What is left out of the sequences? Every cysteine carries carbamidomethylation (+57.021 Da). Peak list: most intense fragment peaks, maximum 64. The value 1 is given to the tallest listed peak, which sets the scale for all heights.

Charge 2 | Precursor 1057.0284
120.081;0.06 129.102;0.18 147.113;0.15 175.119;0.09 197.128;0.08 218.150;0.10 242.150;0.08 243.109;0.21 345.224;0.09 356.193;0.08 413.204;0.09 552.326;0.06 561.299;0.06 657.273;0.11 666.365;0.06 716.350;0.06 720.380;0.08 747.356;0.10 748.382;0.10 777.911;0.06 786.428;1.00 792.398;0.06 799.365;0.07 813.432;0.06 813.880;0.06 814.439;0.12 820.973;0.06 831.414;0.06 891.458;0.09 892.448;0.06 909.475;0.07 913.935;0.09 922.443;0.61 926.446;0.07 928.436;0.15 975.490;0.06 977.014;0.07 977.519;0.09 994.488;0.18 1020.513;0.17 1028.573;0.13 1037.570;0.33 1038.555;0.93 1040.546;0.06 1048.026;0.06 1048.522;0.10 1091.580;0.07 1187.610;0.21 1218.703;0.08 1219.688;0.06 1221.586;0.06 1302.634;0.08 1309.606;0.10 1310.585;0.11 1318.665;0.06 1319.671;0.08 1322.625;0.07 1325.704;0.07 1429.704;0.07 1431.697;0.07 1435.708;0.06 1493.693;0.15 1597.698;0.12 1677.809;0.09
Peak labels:
- 147.11: y1
- 218.15: y2
- 561.30: y6
- 747.36: y8
- 1187.61: y12
- 1302.63: y13
- 716.35: y14^2+
- 922.44: y18^2+
- 926.45: b9
- 913.94: y18-17^2+
- 129.10: a2
- 1048.03: precursor-18^2+
- 1048.52: precursor-17^2+
- 413.20: internal PVTD
- 657.27: internal PVTDEN[Deamidated]
Assignment: VGIPVTDEN[Deamidated]GNRLGESANAAK, 0.90
Modifications: deamidation on N9
Elemental formula: C87H145N27O34
Calculated monoisotopic mass: 2112.0447 Da
Error: -1.2 ppm
Intensity explained: 25%
Precursor neutral mass: 2112.042 Da
Stretches of unproven order: V1-I3, P4-D7, G10-L13, G14-E15, S16-A19

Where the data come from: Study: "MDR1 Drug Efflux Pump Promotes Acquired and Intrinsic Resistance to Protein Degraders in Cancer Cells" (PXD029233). The sample analysed here came from Homo sapiens. The sample: strain: SUM159; material: cancer cells; resistance: MZ1-resistant; extract: total proteome. The proteins were cleaved with trypsin. The method of fragmentation was HCD.